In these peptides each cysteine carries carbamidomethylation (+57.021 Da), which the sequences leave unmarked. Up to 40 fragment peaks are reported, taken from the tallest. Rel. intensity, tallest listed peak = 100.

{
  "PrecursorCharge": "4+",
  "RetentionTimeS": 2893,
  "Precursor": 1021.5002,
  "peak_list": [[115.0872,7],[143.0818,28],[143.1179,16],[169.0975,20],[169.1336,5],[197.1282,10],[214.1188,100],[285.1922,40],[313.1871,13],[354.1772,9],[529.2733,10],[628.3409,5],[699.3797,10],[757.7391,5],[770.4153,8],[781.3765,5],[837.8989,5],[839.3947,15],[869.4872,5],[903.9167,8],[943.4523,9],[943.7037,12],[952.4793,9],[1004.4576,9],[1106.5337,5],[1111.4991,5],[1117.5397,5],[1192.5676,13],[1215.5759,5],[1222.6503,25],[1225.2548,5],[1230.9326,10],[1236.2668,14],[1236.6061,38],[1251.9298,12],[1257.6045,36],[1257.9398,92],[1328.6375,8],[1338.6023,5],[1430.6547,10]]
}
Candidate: AAAVPVEFQEHHLSEVQNMASEEKLEQVLSSM[Oxidation]KENK, about even
Measured neutral mass: 4081.972 Da
Fragment annotation:
y7: 839.3947
y8: 952.4793
y31+++: 1225.2548
y32+++: 1257.6045
b2: 143.0818
b3: 214.1188
b4: 313.1871
a2: 115.0872
a4: 285.1922
y32+++ isotope: 1257.9398

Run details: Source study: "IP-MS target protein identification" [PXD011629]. The sample: material: SDS-PAGE gel band of immunoprecipitate; treatment: immunoprecipitation with monoclonal antibody; extract: antibody pull-down, in-gel digest. Protease for the digest: trypsin. The spectra were recorded with HCD fragmentation.